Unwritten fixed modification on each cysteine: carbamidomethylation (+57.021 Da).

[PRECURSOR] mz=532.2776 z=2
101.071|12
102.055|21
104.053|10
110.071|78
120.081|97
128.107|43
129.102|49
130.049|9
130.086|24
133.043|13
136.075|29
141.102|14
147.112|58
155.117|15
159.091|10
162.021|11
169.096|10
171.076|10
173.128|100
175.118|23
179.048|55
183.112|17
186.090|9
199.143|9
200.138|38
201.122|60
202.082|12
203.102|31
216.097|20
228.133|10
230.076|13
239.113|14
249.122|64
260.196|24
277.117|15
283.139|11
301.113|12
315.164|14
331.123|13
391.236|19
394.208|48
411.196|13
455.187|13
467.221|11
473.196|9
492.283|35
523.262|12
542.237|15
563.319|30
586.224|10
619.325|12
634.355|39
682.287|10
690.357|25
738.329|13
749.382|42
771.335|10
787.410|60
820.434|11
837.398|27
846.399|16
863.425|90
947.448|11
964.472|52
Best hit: VTNDAATMLK
Match probability: 0.99
PTMs: none
Molecular formula: C44H78N12O16S
Calculated monoisotopic mass: 1062.5379 Da
Explained intensity: 42%
From protein: T-complex protein 1 subunit theta (LOC116290694, A0A6P8HB09)
Position in protein: 64-73
Cleavage: one end was not made by the enzyme
Annotation: {"173.128": "a(2)", "863.425": "y(8)", "201.122": "b(2)", "147.112": "y(1)", "964.472": "y(9)", "129.102": "y(1)-H2O", "749.382": "y(7)", "634.355": "y(6)", "492.283": "y(4)", "563.319": "y(5)", "260.196": "y(2)", "130.086": "y(1)-NH3", "391.236": "y(3)", "183.112": "b(2)-H2O", "846.399": "y(8)-NH3", "315.164": "b(3)", "331.123": "int(TND)", "301.113": "int(NDA)", "947.448": "y(9)-NH3", "104.053": "Imm-M"}

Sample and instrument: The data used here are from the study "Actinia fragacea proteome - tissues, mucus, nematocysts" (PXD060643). The biological source of the sample is Actinia fragacea. Peptides were produced with trypsin as the protease. Analysis was carried out on Q Exactive HF.